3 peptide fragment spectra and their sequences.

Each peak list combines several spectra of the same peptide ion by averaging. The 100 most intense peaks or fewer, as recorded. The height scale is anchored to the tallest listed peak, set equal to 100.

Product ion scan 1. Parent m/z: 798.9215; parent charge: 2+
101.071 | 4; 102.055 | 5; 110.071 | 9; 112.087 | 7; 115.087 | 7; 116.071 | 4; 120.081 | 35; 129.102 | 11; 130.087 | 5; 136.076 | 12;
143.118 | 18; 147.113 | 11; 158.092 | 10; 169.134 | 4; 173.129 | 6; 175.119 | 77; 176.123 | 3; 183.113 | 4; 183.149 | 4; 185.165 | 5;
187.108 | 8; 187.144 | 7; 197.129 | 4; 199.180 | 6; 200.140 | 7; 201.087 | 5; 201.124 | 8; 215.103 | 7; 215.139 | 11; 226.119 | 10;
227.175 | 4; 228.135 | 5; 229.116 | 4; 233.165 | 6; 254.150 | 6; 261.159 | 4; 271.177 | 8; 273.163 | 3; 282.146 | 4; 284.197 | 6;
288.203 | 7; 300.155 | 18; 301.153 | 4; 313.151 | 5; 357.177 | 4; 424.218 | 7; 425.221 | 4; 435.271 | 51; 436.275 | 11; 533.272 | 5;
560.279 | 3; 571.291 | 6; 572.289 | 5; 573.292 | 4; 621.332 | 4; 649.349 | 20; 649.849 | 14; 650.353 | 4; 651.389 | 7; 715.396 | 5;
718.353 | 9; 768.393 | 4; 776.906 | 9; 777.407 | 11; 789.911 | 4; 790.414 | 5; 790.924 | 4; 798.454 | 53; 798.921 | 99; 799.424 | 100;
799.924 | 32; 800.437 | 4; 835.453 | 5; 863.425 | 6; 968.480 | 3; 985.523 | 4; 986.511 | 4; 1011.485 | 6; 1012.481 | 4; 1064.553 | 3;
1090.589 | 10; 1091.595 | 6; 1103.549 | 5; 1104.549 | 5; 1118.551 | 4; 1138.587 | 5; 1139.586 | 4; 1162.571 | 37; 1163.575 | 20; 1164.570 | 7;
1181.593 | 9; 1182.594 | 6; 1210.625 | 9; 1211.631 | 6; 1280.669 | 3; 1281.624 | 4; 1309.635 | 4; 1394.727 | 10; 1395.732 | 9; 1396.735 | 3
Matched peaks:
102.055  E immonium
112.087  R-NH3 immonium
120.081  F immonium
143.118  a2
158.092  y1-NH3
175.119  y1
176.123  y1 isotope
187.144  int. IT-CO
197.129  int. IT-H2O
200.140  int. LN-CO
201.087  int. AE
201.124  int. EV-CO
215.139  int. IT
228.135  int. LN
229.116  int. EV
233.165  int. FL-CO
261.159  int. FL
271.177  y2-NH3
282.146  b3-H2O
288.203  y2
300.155  b3
301.153  b3 isotope
357.177  int. AEVG
435.271  y3
436.275  y3 isotope
649.349  y12 2+
649.849  y12 2+ isotope
650.353  y12 2+ 2nd isotope
789.911  parent-H2O 2+
790.414  parent-NH3 2+
790.924  parent-NH3 2+ isotope
798.921  parent 2+
799.424  parent 2+ isotope
799.924  parent 2+ 2nd isotope
800.437  parent 2+ 3rd isotope
1011.485  y9-NH3
1012.481  y9-NH3 isotope
1162.571  b12
1163.575  b12 isotope
1164.570  b12 2nd isotope
1181.593  y11-NH3
1182.594  y11-NH3 isotope
1280.669  y12-NH3
1309.635  b13
Proposed sequence: VAEVGITGLNADFLR with a sodium ion in place of a proton (+21.982 Da); the site is not settled, probability 0.90
Protein: Carbamoyl phosphate synthase large chain (carB, P00968)

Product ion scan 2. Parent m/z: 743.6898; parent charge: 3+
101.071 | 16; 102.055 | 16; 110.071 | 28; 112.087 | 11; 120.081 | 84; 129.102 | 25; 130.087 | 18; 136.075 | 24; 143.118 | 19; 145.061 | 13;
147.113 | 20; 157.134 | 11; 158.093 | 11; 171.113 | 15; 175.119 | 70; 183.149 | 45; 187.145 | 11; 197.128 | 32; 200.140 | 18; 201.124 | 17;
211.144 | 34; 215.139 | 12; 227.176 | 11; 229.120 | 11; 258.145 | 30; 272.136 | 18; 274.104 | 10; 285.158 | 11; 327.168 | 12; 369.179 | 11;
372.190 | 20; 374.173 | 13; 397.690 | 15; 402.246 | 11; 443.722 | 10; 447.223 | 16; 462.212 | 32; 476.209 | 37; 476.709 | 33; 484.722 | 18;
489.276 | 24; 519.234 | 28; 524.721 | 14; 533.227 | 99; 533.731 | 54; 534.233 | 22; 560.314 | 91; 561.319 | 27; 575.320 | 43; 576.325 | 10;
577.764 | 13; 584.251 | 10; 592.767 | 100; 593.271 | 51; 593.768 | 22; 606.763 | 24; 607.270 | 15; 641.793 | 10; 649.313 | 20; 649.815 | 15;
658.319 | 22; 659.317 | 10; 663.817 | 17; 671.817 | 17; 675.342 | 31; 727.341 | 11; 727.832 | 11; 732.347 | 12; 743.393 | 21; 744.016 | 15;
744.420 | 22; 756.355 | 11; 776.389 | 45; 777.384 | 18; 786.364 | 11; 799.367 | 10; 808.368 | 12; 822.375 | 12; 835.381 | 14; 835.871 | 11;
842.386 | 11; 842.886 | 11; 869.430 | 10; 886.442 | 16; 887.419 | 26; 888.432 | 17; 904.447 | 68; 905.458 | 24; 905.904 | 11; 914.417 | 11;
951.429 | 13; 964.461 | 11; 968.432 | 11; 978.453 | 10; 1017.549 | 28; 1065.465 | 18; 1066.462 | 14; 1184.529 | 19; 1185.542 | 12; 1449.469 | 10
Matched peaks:
101.071  Q immonium
102.055  E immonium
112.087  R-NH3 immonium
120.081  F immonium
145.061  b2
158.093  y1-NH3
175.119  y1
258.145  b3
272.136  y2-NH3
274.104  int. DAS
285.158  int. GLN
372.190  b4
402.246  y3
443.722  y8-H2O 2+
489.276  y4
560.314  y5
561.319  y5 isotope
658.319  y6-NH3
659.317  y6-NH3 isotope
675.342  y6
776.389  y7
777.384  y7 isotope
799.367  y14-H2O 2+
808.368  y14 2+
886.442  y8-H2O
887.419  y8-NH3
888.432  y8-NH3 isotope
904.447  y8
905.458  y8 isotope
951.429  b9
1065.465  b10
1066.462  b10 isotope
Proposed sequence: SGLNLEGLENFIQTDASINR and a potassium ion in place of a proton (+37.956 Da), position not fixed by the fragments, probability 0.99
Protein: Periplasmic pH-dependent serine endoprotease DegQ (degQ, P39099)

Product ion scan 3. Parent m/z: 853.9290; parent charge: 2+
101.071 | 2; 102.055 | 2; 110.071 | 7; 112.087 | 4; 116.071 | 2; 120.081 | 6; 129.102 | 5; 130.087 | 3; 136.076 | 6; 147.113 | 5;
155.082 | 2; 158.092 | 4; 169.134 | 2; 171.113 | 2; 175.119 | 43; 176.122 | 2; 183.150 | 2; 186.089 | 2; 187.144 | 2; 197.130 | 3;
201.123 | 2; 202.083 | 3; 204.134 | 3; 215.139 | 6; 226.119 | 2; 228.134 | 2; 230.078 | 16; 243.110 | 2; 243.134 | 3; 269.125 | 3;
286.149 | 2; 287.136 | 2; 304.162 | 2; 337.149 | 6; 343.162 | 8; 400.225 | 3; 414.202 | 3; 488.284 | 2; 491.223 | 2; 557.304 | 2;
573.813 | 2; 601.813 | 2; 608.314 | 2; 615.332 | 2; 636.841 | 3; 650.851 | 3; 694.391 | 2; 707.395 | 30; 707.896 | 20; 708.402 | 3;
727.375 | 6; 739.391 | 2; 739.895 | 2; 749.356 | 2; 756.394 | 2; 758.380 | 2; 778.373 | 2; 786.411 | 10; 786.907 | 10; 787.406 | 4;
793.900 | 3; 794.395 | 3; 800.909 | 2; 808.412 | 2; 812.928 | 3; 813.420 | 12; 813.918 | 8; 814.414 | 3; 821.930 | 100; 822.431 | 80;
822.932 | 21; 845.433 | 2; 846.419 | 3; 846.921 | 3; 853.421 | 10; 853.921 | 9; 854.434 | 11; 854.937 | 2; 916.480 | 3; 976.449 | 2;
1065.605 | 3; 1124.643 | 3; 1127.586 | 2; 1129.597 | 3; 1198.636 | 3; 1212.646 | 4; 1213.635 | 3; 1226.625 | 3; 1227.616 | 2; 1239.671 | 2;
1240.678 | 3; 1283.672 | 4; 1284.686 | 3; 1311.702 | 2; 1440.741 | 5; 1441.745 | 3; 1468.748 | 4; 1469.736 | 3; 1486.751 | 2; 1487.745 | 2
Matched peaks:
102.055  E immonium
112.087  R-NH3 immonium
158.092  y1-NH3
175.119  y1
176.122  y1 isotope
286.149  y2-H2O
287.136  y2-NH3
304.162  y2
337.149  a3
488.284  y4
727.375  y7-NH3
821.930  parent-CH4SO 2+
822.431  parent-CH4SO 2+ isotope
822.932  parent-CH4SO 2+ 2nd isotope
853.921  parent 2+
854.434  parent 2+ isotope
854.937  parent 2+ 2nd isotope
1124.643  y11
1226.625  b13-CH4SO
1227.616  b13-CH4SO isotope
1468.748  b15-CH4SO
1469.736  b15-CH4SO isotope
Proposed sequence: NDIAM[Oxidation]GPLINAAALER, carrying a sodium ion in place of a proton (+21.982 Da) at an undetermined site, probability 0.90
Protein: Lactaldehyde dehydrogenase (aldA, P25553)

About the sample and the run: Origin (species): Escherichia coli. The experiment used HCD for fragmentation.